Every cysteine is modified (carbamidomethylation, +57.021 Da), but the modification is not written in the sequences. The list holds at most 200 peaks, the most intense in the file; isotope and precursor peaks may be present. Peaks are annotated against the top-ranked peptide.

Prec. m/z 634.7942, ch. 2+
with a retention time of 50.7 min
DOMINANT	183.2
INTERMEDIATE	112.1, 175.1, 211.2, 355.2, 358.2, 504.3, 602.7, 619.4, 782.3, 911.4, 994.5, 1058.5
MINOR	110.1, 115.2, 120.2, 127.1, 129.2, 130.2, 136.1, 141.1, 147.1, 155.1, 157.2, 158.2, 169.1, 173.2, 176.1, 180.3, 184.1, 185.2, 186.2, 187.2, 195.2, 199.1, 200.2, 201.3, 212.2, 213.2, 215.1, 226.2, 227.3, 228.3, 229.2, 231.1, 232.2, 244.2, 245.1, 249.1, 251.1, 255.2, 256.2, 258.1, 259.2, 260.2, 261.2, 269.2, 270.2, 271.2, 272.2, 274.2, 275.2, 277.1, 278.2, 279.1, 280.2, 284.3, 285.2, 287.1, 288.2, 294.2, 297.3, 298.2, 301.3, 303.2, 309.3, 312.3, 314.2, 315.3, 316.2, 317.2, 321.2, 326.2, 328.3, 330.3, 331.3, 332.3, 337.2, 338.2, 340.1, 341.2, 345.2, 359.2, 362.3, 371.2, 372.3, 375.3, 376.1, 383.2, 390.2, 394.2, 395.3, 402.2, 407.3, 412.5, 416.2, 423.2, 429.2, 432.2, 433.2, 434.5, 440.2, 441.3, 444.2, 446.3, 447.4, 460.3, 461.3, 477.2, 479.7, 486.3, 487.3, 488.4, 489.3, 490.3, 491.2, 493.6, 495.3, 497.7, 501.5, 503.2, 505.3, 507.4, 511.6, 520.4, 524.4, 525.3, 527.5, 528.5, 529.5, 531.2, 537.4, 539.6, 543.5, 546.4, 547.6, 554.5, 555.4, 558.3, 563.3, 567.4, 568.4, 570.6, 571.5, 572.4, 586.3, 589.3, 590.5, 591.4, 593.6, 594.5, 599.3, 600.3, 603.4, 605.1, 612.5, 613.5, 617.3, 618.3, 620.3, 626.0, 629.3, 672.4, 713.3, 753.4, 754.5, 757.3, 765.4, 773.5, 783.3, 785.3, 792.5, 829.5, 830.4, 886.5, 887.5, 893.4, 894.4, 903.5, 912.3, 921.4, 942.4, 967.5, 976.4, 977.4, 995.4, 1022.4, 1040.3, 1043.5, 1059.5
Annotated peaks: 175.1 (y1); 375.3 (y3); 504.3 (y4); 619.4 (y5); 782.3 (y6); 911.4 (y7); 1058.5 (y8); 211.2 (b2); 358.2 (b3); 893.4 (y7-H2O); 183.2 (a2); 136.1 (imm Y); 359.2 (b3 isotope); 505.3 (y4 isotope); 620.3 (y5 isotope); 783.3 (y6 isotope); 912.3 (y7 isotope); 1059.5 (y8 isotope)
Hits:
1) [+26.0157]-ALM[+15.9949]EYDESLR - 80%
Measured neutral mass: 1267.574 Da

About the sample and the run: The biological material was derived from Salmonella phage SPN3US. Sample details: material: cells; medium: M9CA medium with glucose. Digested with trypsin. For these measurements the instrument was Orbitrap Fusion Lumos. Low-resolution MS/MS; allow 0.5 m/z on fragment masses.